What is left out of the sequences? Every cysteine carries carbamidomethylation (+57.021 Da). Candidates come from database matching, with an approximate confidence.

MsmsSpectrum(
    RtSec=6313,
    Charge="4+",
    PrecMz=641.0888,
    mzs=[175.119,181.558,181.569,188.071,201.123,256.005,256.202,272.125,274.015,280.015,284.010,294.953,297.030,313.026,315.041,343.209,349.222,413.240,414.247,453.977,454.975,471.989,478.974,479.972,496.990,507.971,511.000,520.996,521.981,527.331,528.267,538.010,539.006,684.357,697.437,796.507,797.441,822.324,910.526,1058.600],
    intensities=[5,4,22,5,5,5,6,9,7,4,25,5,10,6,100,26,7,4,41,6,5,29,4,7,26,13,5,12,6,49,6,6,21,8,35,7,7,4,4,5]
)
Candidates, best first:
#1 GVDLEK(ac)LLEM(ox)STEDFVK(ac)LAPAR, probability 0.90
Modified residues: acetylation on K6, oxidation on M10 and acetylation on K17
Formula: C113H185N27O38S
Theoretical neutral mass: 2560.3095 Da
Bonds covered: 11 of 21
Organism: Saccharomyces cerevisiae
Annotated peaks: 175.119 = y1, 343.209 = y3, 414.247 = y4, 527.331 = y5, 697.437 = y6, 349.222 = y6 2+, 796.507 = y7, 1058.600 = y9, 272.125 = b3, 684.357 = b6, 797.441 = b7, 910.526 = b8, 413.240 = int LEK(ac), 528.267 = int DLEK(ac)

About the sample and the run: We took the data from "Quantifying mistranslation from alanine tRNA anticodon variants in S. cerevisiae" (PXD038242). Taxonomy: Saccharomyces cerevisiae. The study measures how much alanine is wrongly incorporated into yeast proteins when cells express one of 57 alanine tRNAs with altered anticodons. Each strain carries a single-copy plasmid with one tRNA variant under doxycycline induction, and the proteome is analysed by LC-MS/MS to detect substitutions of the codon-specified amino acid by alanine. The sample: material: cells; medium: medium lacking leucine and uracil. Enzymatic digestion was performed using trypsin. Instrument: Orbitrap Eclipse; fragmentation: HCD.